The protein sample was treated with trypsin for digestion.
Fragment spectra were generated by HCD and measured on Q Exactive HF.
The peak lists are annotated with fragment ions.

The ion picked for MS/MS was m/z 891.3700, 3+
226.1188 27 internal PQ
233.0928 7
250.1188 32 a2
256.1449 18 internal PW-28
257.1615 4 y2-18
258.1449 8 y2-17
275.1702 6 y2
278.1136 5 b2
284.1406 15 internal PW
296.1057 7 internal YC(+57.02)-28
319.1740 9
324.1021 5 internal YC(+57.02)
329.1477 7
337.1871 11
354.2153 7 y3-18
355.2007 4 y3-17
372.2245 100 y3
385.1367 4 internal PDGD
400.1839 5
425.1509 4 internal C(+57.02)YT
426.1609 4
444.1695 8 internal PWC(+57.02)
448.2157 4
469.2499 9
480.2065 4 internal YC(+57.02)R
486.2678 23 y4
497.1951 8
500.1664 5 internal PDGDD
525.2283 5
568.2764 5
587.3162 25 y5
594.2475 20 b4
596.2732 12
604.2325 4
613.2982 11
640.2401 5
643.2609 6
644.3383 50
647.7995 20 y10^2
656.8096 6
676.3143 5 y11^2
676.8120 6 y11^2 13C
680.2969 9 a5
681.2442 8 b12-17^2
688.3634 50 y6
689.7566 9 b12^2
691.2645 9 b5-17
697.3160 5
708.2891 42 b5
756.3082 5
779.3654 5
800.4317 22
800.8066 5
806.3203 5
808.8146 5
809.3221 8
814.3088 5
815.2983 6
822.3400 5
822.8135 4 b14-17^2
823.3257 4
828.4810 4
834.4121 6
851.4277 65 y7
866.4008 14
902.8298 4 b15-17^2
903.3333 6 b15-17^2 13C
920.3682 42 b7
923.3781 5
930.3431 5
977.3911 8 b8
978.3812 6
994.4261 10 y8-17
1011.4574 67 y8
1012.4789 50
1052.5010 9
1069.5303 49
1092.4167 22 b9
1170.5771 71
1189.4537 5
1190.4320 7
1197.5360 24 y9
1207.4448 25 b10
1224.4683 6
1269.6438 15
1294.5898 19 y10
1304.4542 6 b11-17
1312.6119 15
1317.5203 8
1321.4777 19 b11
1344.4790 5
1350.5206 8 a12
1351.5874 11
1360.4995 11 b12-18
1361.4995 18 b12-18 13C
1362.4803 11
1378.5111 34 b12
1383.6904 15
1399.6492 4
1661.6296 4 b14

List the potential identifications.
NYC(+57.02)RNPDGDDNGPWC(+57.02)YTTNPQK (high, 99%)

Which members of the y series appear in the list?
y2, y3, y4, y5, y6, y7, y8, y9, y10 and y11.

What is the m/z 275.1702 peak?
That's y2 at m/z 275.1702, in other words the last 2 residues (QK), charge 1+.